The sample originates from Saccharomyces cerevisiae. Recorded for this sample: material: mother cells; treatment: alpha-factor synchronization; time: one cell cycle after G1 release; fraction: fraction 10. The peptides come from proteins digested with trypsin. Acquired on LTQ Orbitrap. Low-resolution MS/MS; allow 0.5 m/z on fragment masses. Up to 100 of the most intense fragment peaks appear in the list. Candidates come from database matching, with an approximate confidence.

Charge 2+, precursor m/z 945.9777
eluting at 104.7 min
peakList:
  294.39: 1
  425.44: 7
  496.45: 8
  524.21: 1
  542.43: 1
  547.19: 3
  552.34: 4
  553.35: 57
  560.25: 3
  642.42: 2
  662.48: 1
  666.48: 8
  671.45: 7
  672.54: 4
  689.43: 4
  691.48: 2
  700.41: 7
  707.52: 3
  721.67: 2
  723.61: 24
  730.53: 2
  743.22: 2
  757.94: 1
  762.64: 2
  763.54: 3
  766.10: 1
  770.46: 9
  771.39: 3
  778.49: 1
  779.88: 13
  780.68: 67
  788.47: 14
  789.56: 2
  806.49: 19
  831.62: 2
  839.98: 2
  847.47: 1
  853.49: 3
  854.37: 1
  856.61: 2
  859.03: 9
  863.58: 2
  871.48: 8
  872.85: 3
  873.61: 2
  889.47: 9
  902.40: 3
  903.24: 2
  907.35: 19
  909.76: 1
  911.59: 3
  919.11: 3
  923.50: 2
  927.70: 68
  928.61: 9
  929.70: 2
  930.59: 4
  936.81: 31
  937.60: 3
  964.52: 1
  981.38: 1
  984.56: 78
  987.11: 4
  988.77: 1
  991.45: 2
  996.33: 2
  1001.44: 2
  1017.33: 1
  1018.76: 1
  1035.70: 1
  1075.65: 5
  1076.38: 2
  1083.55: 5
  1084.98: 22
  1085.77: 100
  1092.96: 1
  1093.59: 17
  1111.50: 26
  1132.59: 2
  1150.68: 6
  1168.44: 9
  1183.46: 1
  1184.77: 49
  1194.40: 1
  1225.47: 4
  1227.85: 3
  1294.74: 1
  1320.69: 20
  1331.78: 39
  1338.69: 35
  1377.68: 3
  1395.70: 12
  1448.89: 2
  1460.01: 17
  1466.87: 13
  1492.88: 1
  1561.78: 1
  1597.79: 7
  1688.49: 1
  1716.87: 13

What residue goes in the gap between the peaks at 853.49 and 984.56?
The spacing comes out at 131.07. That corresponds to methionine (M), residue mass 131.04.

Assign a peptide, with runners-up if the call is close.
SVHTQSGRMGPSEPKHR
Estimated confidence: 90%

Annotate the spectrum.
666.48 → y5
907.35 → y8
1338.69 → y12
1466.87 → y13
425.44 → b4
553.35 → b5
853.49 → b8
984.56 → b9
1716.87 → b16
859.03 → b16++
889.47 → y8-H2O
1320.69 → y12-H2O
1448.89 → y13-H2O
936.81 → precursor-H2O++
854.37 → b8 isotope